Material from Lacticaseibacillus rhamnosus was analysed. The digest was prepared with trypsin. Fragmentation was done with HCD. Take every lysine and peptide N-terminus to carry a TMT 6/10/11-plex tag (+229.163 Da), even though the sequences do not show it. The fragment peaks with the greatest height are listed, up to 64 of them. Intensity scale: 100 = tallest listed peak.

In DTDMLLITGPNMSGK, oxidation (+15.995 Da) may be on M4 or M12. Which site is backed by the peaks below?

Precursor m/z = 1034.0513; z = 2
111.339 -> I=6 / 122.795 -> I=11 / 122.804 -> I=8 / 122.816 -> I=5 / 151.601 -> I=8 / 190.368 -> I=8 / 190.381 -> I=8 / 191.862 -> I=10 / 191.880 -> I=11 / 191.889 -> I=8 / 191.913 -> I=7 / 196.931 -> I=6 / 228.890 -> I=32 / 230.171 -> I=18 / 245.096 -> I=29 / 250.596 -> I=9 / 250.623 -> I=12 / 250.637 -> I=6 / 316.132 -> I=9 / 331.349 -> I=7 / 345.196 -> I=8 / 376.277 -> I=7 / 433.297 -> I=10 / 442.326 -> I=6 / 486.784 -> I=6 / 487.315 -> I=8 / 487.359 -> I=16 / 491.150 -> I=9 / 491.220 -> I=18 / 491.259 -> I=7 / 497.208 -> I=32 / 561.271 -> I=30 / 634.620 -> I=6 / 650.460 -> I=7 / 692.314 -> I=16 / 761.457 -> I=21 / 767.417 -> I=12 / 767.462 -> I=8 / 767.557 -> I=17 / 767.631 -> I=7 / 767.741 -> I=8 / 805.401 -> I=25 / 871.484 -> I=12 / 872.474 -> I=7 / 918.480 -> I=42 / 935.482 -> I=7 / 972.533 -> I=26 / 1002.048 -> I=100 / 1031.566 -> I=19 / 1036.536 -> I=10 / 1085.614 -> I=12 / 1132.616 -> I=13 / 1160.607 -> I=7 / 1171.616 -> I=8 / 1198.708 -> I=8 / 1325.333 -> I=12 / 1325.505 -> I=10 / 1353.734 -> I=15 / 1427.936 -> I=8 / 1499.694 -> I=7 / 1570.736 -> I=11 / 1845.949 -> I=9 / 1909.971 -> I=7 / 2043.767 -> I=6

M12 accounts for b5 at 805.401, b6 at 918.480 and b7 at 1031.566, which M4 cannot do. It sits on M12: DTDMLLITGPNM[Oxidation]SGK.

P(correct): 0.99
Peak identities: 230.171 = intact tag | 345.196 = b1 | 376.277 = y1 | 433.297 = y2 | 561.271 = b3 | 692.314 = b4 | 805.401 = b5 | 871.484 = y7-CH4SO | 918.480 = b6 | 935.482 = y7 | 972.533 = y8-CH4SO | 1002.048 = precursor-CH4SO++ | 1031.566 = b7 | 1036.536 = y8 | 1085.614 = y9-CH4SO | 1132.616 = b8 | 1171.616 = b9-H2O | 1198.708 = y10-CH4SO